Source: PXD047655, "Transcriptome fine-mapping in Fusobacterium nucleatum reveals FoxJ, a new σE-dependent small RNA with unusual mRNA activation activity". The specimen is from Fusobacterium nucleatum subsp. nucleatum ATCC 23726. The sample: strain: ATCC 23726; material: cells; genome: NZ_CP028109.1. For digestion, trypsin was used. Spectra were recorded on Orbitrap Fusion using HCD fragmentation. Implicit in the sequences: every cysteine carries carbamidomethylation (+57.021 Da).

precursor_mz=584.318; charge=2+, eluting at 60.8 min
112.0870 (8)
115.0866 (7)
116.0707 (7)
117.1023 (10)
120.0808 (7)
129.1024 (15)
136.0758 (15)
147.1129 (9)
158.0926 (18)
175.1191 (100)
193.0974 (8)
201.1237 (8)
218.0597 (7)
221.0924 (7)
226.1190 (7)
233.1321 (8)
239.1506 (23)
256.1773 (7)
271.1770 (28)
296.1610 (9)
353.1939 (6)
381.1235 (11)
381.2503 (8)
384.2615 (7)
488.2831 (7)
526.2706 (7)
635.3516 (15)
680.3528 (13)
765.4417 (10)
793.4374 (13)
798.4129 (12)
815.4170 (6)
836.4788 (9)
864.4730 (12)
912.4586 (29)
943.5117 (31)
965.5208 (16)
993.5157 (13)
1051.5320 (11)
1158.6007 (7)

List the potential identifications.
VRNYFLAER, 99%

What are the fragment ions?
175.12 y1
488.28 y4
635.35 y5
798.41 y6
912.46 y7
256.18 b2
680.35 b5
793.44 b6
864.47 b7
993.52 b8
158.09 y1-NH3
1051.53 y8-NH3
526.27 y8-NH3^2
239.15 b2-NH3
353.19 b3-NH3
765.44 a6
836.48 a7
965.52 a8
112.09 R-NH3 immonium
120.08 F immonium
136.08 Y immonium

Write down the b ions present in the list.
b2, b5, b6, b7 and b8.

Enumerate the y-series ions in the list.
y1, y4, y5, y6 and y7.